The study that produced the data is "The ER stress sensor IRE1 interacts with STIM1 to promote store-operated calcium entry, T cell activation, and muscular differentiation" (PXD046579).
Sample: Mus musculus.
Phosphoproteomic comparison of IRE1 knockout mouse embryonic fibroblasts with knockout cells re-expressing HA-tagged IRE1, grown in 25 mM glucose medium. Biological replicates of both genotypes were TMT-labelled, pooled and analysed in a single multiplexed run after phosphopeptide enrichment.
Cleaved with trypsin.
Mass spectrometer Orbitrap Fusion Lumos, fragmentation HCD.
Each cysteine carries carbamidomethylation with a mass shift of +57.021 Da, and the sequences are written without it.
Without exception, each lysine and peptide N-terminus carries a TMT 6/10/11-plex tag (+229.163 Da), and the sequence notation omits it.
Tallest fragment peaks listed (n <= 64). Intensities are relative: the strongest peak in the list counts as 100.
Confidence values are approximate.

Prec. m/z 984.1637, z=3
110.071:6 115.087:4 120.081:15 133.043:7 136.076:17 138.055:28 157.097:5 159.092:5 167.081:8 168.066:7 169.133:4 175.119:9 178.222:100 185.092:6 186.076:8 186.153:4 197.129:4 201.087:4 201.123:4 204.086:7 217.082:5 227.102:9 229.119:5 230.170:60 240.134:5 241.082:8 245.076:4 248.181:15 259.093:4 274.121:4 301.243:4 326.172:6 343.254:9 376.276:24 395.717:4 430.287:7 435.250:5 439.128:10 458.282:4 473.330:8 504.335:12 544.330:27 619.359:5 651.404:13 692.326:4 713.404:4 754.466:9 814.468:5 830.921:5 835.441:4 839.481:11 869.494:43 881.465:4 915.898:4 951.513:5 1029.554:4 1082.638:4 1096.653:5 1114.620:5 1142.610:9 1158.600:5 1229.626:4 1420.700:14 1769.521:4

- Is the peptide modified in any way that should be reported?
  None to report.

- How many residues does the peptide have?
  Residues: 20.

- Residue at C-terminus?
  The residue is lysine (K).

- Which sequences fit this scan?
  LSNPLDICYDVLCENTYFQK (confidence 0.99)

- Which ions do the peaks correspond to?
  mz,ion
230.17,intact tag
869.49,b6
544.33,b3
376.28,y1
136.08,Y immonium
120.08,F immonium
1420.70,b10
651.40,y3
504.34,y2
439.13,internal CYD
343.25,b1
754.47,b5
1142.61,b8
133.04,C(cam) immonium
430.29,b2
326.17,internal PLD
814.47,y4
1158.60,y7
1114.62,a8
1029.55,y6